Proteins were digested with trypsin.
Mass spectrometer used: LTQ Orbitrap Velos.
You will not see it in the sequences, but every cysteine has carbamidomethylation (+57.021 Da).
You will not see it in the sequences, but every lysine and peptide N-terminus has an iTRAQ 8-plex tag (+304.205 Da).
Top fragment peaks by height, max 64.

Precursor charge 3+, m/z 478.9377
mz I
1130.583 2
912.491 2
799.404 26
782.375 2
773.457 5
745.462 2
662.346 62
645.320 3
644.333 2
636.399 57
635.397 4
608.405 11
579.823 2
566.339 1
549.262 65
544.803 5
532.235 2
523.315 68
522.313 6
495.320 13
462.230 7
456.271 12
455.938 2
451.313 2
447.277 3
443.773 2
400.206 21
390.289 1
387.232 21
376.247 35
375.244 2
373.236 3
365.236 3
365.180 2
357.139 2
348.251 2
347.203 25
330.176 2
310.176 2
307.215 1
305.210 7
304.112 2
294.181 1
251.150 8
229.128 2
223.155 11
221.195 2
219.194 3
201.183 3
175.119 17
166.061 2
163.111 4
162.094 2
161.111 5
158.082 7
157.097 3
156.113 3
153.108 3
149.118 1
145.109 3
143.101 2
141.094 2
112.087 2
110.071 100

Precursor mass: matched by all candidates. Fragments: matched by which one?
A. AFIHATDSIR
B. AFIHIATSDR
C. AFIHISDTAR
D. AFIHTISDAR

C
Series b and y, matched ions: 10 for A, 12 for B, 15 for C and 10 for D.

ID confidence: high, 99%
Identified fragments: y1 at 175.119, y3 at 347.203, y4 at 462.230, y5 at 549.262, y6 at 662.346, y7 at 799.404, y7 2+ at 400.206, y8 at 912.491, b1 at 376.247, b2 at 523.315, b3 at 636.399, b4 at 773.457, b4 2+ at 387.232, b5 2+ at 443.773, b7 2+ at 544.803, y2-NH3 at 229.128, y3-NH3 at 330.176, y5-NH3 at 532.235, y6-H2O at 644.333, y6-NH3 at 645.320, y7-NH3 at 782.375, a1 at 348.251, a2 at 495.320, a3 at 608.405, a4 at 745.462, int. IH-CO at 223.155, int. IH at 251.150, int. SDT at 304.112, immonium H at 110.071, immonium R-NH3 at 112.087, intact tag at 305.210